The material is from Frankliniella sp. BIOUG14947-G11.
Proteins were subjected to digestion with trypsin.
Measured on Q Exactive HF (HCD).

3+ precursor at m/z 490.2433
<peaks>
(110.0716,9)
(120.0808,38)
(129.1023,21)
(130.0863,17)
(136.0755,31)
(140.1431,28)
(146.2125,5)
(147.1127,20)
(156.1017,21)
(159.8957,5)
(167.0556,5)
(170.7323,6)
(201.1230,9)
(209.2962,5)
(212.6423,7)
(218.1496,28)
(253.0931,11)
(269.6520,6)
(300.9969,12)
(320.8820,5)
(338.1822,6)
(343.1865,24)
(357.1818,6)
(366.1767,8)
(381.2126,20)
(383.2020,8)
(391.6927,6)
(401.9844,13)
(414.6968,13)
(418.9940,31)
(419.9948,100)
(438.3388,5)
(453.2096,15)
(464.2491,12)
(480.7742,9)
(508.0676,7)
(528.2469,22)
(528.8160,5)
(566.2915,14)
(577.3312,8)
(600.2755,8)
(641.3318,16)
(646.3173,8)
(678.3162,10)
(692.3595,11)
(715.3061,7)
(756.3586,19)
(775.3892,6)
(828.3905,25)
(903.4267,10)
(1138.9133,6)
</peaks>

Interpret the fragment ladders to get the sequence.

In neutral form, the 3+ precursor at m/z 490.2433 has a mass of 1467.708 Da.

Reading from the C-terminal end, the y series starts at water plus a proton (19.018):
y1 147.1127: +128.0949 = K
y2 218.1496: +71.0369 = A
y3 381.2126: +163.0630 = Y
y4 528.2469: +147.0343 = M(+15.99)
y5 641.3318: +113.0849 = L/I
y6 756.3586: +115.0268 = D
y7 903.4267: +147.0681 = F
Delta (MH+ - last y): 565.29 = an open gap

Start at 1.007 (a proton) and follow the b series from the N-terminus:
b(n) 366.1767: +365.1694 = an open gap
b(n) 566.2915: +200.1148 = perhaps L/I + S, or T + V (order unknown)
b(n) 828.3905: +262.0990 = perhaps D + F, or M + M (order unknown)

Putting the steps together: (365.1694 Da)(200.1148 Da)FDLM(ox)YAK. This is not a full sequence. L stands for leucine or isoleucine, which have the same mass.

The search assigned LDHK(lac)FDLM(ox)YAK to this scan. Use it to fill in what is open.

365.1694 = LDH (calculated 365.170)
200.1148 = K(lac) (calculated 200.116)
The whole peptide comes to 1467.707 Da, against 1467.708 measured.

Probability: 90%
Fragment annotation:
  110.0716 imm H
  120.0808 imm F
  129.1023 y1-18
  130.0863 y1-17
  136.0755 imm Y
  147.1127 y1
  201.1230 a2
  218.1496 y2
  253.0931 internal DH
  338.1822 a3
  357.1818 b5^2
  366.1767 b3
  381.2126 y3
  414.6968 b6^2
  453.2096 internal DHK(lac)
  464.2491 y4-64
  528.2469 y4
  566.2915 b4
  577.3312 y5-64
  600.2755 internal DHK(lac)F
  641.3318 y5
  646.3173 y10-64^2
  678.3162 y10^2
  692.3595 y6-64
  756.3586 y6
  828.3905 b6
  903.4267 y7